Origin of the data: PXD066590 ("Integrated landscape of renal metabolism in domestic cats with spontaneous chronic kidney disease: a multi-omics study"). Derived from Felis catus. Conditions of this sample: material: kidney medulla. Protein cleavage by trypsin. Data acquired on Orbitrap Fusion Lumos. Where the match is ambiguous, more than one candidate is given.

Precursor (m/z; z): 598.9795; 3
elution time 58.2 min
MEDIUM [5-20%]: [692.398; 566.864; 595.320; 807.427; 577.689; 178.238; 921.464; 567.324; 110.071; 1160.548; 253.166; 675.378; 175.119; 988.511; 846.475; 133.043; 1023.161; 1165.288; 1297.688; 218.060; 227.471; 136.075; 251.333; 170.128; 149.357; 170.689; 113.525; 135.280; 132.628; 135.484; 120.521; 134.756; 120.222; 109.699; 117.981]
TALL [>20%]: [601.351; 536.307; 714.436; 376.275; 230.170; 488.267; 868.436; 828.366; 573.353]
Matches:
1. [TMT6plex]-SNGLIC[Carbamidomethyl]GGN[Deamidated]GVC[Carbamidomethyl]K[TMT6plex] (confidence 0.99)
PTMs: a TMT 6/10/11-plex tag on the N-terminus, carbamidomethylation on C6, deamidation on N9, carbamidomethylation on C12 and a TMT 6/10/11-plex tag on K13; Molecular formula: C68[13C]8H129N19[15N]2O24S2; Calculated monoisotopic mass: 1793.9170 Da; Matched intensity: 60%; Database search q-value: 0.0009; From protein: Integrin beta-1 (ITGB1, P53713); Neutral mass: 1793.917 Da; Residues the ladder does not order: S1-G3
Matched peaks: 376.275 is y(1) | 536.307 is y(2) | 692.398 is y(4) | 807.427 is y(5) | 921.464 is y(7) | 488.267 is b(3) | 601.351 is b(4) | 714.436 is b(5) | 988.511 is b(8) | 1160.548 is b(10) | 573.353 is a(4) | 218.060 is C[Carbamidomethyl]G internal | 133.043 is imm(C(cam)) | 230.170 is intact tag